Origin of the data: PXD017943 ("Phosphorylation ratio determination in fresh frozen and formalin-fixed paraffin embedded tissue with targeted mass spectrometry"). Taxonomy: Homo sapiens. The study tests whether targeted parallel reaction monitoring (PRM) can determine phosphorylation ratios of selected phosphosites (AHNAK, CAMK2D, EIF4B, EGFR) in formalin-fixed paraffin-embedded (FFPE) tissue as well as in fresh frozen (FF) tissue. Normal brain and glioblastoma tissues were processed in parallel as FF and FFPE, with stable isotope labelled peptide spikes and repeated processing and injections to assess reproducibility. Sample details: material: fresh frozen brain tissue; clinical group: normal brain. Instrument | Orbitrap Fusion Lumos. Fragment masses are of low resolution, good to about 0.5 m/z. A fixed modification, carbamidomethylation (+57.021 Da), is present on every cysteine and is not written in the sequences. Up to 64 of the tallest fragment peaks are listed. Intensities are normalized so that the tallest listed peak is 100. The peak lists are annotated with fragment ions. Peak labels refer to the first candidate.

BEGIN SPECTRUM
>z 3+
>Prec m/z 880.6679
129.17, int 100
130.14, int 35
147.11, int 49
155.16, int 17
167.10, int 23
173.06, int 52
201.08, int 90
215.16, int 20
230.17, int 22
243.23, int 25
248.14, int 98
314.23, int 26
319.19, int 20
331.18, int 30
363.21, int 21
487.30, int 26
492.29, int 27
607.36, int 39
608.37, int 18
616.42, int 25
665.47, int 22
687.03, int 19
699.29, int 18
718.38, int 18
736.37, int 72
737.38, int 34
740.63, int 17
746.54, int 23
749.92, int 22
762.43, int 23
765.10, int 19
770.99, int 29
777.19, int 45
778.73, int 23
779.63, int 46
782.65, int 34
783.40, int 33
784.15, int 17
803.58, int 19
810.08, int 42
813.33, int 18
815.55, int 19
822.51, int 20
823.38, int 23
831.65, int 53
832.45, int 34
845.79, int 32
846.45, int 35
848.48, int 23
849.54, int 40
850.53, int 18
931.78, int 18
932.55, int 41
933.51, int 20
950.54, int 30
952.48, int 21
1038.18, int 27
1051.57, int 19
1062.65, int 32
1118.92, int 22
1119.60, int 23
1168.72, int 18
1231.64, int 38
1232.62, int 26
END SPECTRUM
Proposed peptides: no reliable match